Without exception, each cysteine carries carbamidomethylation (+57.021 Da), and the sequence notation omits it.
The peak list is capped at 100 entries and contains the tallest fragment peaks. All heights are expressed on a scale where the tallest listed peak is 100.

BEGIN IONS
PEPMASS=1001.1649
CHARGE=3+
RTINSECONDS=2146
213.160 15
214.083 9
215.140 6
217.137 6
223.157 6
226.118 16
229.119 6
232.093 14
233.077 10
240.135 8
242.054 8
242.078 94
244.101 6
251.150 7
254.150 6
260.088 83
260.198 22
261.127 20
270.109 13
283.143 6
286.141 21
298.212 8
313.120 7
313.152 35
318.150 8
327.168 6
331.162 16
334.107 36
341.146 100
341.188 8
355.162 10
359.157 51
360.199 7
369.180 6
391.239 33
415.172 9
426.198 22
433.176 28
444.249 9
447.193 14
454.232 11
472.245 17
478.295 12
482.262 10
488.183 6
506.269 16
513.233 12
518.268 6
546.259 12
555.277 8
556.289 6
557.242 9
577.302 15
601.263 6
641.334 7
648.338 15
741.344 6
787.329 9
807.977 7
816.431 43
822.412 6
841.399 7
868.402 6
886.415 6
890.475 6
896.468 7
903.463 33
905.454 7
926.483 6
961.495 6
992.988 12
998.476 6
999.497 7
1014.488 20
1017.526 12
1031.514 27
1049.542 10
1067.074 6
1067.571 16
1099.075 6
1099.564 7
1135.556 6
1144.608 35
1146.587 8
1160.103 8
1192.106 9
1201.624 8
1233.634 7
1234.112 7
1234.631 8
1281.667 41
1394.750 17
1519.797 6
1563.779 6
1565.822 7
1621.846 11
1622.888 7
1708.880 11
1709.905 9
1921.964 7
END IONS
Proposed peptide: DGSVIM[Oxidation]GEVIEM[Oxidation]SGGLLHIQSPAAADMIK, probability 99%
Modified residues: oxidation on M6 and oxidation on M12; Molecular formula: C127H213N33O44S3; Calculated mass: 3000.4606 Da; Precursor error: +4.1 ppm; Explained intensity: 73%; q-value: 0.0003; Protein's organism: Nitrospira moscoviensis
Annotated peaks: b4-H2O 341.146, b3-H2O 242.078, b3 260.088, b4 359.157, y8 816.431, y12 1281.667, internal-M[Oxidation]GE 334.107, y11 1144.608, internal-QSP 313.152, y9 903.463, y3 391.239, internal-M[Oxidation]GEV 433.176, y10 1031.514, y2 260.198, internal-PAAAD 426.198, internal-GEV 286.141, internal-IM[Oxidation] 261.127, y10-NH3 1014.488, b5 472.245, y13 1394.750, a4 331.162, y4 506.269, y21-CH4SO++ isotope 1067.571, internal-VI 213.160, y5 577.302, y6 648.338, a3 232.093, internal-IM[Oxidation]GE 447.193, y19++ 992.988, b5-H2O 454.232, y20++ 1049.542, y23++ 1192.106, a5 444.249, internal-PAAADM 557.242, b8-H2O 787.329, b6-CH4SO 555.277, y23-CH4SO++ 1160.103, internal-IM[Oxidation]G 318.150, internal-PAA 240.135, internal-VIM[Oxidation] 360.199, internal-LH 251.150, y12++ 641.334, internal-LH-CO 223.157, y21-CH4SO++ 1067.074, y21++ 1099.075, b8-CH4SO 741.344, internal-EV 229.119, b6-H2O 601.263, internal-SPAA 327.168

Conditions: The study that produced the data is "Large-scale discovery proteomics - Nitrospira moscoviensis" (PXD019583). Source organism: Nitrospira moscoviensis. The sample: strain: M-1; genome: NZ_CP011801.1; material: cells; medium: NOB mineral salts medium with nitrite; setting: membrane bioreactor, steady state; extract: membrane protein fraction (DDM solubilised). Proteins were digested with trypsin. Source instrument: Q Exactive.